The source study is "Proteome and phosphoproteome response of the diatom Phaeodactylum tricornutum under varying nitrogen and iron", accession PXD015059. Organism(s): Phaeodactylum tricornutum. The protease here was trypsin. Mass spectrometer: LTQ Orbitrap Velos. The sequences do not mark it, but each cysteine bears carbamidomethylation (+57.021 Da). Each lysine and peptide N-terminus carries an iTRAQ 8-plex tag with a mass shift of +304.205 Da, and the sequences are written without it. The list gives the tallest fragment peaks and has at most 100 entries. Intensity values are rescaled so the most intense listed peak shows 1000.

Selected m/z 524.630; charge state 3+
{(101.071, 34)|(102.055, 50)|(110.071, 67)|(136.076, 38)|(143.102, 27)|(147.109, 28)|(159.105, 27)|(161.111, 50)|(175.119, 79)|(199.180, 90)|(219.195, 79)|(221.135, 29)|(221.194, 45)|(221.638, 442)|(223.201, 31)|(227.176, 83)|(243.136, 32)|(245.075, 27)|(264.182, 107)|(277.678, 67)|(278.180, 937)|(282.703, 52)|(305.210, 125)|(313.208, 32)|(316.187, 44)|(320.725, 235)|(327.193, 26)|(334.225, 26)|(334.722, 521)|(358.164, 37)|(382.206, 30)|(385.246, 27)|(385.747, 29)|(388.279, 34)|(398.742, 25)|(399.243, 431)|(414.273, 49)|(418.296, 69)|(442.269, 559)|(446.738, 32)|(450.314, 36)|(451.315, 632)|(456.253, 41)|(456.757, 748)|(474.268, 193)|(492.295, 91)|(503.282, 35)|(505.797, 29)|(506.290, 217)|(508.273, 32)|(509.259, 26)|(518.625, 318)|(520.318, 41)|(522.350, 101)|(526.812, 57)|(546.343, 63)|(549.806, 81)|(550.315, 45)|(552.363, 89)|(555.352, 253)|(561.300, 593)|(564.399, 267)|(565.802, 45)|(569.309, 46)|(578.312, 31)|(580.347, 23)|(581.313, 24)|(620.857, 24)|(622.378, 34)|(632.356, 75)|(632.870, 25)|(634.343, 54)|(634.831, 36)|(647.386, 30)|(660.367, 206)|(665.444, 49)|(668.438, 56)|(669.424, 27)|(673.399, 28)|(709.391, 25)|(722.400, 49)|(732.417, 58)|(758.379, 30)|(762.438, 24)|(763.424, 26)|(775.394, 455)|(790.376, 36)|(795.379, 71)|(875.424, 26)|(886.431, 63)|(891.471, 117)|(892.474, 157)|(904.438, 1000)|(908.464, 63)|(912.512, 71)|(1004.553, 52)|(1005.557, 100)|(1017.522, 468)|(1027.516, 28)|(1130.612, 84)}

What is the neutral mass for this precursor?
Taking the proton mass 1.00728 off the m/z and then multiplying by 3 gives 1570.868 Da.

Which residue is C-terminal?
That is arginine (R).

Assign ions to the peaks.
y1 +R = 175.119; y4 +GLE = 474.268; y5 +S = 561.300; y6 +V = 660.367; y7 +D = 775.394; y8 +E = 904.438; y9 +I = 1017.522; y9++ = 509.259; y10 +L = 1130.612; y10++ = 565.802; b1 +H = 442.269; b1++ = 221.638; b2 +L = 555.352; b2++ = 278.180; b3 +I = 668.438; b3++ = 334.722; b4++ +E = 399.243; b5 +D = 912.512; b5++ = 456.757; b6++ +V = 506.290; b7++ +S = 549.806; b8++ +G = 578.312; y4-H2O = 456.253; y7-NH3 = 758.379; y8-H2O = 886.431; b8-H2O++ = 569.309; a1 = 414.273; parent-H2O+++ = 518.625; LI-CO internal = 199.180; LI internal = 227.176; ED internal = 245.075; immonium E = 102.055; immonium H = 110.071; intact tag = 305.210

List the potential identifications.
HLIEDVSGLER, 0.99

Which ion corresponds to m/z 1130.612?
m/z 1130.612 is assigned as y10, that is, the last 10 residues (LIEDVSGLER), charge 1+.

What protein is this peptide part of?
GrpE protein, HSP90 cofactor, chloroplast targeted (GrpE, B7G0I9), residues 87 to 97.

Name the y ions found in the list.
y1, y4, y5, y6, y7, y8, y9 and y10.